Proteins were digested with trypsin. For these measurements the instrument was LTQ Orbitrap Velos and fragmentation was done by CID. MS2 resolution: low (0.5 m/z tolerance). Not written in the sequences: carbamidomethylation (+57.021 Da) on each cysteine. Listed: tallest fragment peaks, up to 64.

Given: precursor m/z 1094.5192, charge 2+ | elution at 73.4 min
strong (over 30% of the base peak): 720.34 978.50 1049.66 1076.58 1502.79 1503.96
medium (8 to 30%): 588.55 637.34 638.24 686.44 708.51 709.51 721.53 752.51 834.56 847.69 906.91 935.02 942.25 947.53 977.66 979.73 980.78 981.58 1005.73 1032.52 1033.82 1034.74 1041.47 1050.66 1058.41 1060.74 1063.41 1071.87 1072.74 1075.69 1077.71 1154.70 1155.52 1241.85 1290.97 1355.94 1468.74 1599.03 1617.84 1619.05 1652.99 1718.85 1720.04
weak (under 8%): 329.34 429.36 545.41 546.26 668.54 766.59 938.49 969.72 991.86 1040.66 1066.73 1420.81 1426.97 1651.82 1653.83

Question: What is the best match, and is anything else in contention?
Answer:
  AGDIITDPDTEILNPGHHIC (almost certain, 99%)

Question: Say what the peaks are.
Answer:
- y(3) +HIC, 429.36
- y(6) +PGH, 720.34
- y(7) +N, 834.56
- y(8) +L, 947.53
- y(9) +I, 1060.74
- y(13), 1502.79
- y(14) +D, 1617.84
- y(15) +T, 1718.85
- b(7), 686.44
- b(14), 1468.74
- b(19)²⁺, 1005.73
- b(7)-H2O, 668.54
- a(4), 329.34
- y(6) iso1, 721.53
- y(13) iso1, 1503.96
- y(15) iso1, 1720.04

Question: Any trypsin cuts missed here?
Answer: None.

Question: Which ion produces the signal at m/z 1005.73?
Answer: The ion b(19)²⁺ accounts for m/z 1005.73: the first 19 residues (AGDIITDPDTEILNPGHHI), charge 2+.

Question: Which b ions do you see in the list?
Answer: b7, b14 and b19.

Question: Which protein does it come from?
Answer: DNA-directed RNA polymerase subunit alpha (rpoA, Q1D748), residues 119 to 138.